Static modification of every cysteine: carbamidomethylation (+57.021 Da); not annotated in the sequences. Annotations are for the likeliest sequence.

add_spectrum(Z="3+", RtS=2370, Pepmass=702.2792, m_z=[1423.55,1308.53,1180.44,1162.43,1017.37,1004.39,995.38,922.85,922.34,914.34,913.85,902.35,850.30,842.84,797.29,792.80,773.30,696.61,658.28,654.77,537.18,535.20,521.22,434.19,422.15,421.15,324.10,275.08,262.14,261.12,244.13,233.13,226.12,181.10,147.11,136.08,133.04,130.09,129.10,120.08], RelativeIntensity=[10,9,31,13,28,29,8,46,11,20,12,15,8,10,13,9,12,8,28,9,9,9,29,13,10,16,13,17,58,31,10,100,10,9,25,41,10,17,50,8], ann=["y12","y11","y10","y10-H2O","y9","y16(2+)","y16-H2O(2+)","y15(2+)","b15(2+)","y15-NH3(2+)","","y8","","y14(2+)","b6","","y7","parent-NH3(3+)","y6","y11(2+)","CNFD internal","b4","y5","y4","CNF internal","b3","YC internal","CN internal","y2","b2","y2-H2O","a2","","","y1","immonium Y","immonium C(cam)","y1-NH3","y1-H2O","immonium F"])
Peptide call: PYCNFDKYDEDHSGDDK (99%)
Modified residues: only the fixed ones | Calculated monoisotopic mass: 2103.8116 Da | Precursor error: +2.0 ppm | Intensity explained: 94% | Bond coverage: 15 of 16 | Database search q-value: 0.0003 | Measured neutral mass: 2103.816 Da | Stretches of unproven order: G14-D15

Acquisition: Enzymatic digestion was performed using trypsin. Acquired on Orbitrap Exploris 480 with HCD.